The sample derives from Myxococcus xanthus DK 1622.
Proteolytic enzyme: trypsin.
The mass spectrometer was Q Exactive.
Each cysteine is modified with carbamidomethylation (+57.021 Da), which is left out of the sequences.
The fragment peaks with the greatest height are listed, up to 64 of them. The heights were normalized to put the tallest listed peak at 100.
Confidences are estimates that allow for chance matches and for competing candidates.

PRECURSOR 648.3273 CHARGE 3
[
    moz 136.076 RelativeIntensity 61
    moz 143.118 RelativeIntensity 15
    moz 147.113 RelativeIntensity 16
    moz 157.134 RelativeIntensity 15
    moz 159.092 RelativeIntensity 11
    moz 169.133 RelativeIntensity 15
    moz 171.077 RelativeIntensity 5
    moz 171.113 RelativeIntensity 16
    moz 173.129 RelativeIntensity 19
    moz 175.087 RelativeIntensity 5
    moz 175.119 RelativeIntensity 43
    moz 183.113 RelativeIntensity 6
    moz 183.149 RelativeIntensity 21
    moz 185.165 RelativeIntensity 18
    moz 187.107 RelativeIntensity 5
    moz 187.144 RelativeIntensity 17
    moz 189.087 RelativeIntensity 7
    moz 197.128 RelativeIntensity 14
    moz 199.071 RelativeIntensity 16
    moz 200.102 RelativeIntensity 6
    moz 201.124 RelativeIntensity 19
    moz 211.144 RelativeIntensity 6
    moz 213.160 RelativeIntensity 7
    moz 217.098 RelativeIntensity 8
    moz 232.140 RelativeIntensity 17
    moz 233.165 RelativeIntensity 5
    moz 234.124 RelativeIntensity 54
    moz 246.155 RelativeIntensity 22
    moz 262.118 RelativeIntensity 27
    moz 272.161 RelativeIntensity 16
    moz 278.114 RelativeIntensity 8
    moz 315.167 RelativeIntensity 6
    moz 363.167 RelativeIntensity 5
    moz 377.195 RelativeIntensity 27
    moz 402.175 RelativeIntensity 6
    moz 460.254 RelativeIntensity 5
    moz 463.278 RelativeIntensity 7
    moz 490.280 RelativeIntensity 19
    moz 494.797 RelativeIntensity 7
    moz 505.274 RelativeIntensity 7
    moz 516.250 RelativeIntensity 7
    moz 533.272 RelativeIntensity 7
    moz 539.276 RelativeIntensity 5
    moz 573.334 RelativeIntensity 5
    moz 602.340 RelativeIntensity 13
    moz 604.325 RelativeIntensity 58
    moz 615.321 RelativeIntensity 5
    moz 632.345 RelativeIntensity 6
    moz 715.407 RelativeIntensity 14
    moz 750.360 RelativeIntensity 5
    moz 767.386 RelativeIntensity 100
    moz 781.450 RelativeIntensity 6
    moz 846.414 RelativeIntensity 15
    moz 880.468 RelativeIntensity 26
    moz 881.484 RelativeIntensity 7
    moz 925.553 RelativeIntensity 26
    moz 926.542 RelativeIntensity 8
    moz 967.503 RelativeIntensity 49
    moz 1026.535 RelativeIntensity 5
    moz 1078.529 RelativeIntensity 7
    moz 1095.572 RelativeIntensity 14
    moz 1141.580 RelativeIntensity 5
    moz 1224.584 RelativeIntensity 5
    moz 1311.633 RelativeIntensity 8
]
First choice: NFTGLVSEQSLYNLMAR (confidence 99%)
Elemental formula: C85H135N23O27S
Mass error: -0.9 ppm
Share of listed intensity explained: 69%
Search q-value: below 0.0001
Protein match: Oxidoreductase aldo/keto reductase family (MXAN_0678, Q1DEH7)
Position in protein: 174-190
Taxon: Myxococcus xanthus
Precursor neutral mass: 1941.960 Da
Matched peaks:
y6	767.386
imm. Y	136.076
y5	604.325
a2	234.124
y8	967.503
y1	175.119
y3	377.195
b2	262.118
y7	880.468
y2	246.155
int. SL	201.124
int. SL-CO	173.129
y4	490.280
int. LV-CO	185.165
int. GL	171.113
int. TGL	272.161
int. GL-CO	143.118
y9	1095.572
y11	1311.633
int. YN	278.114
a5	505.274
b5	533.272
b5-NH3	516.250
int. LV	213.160
y9-NH3	1078.529
b6	632.345
b4-H2O	402.175
int. SL-H2O	183.113
int. VS	187.107
b6-NH3	615.321
y9-H2O++	539.276
y6-NH3	750.360
b3	363.167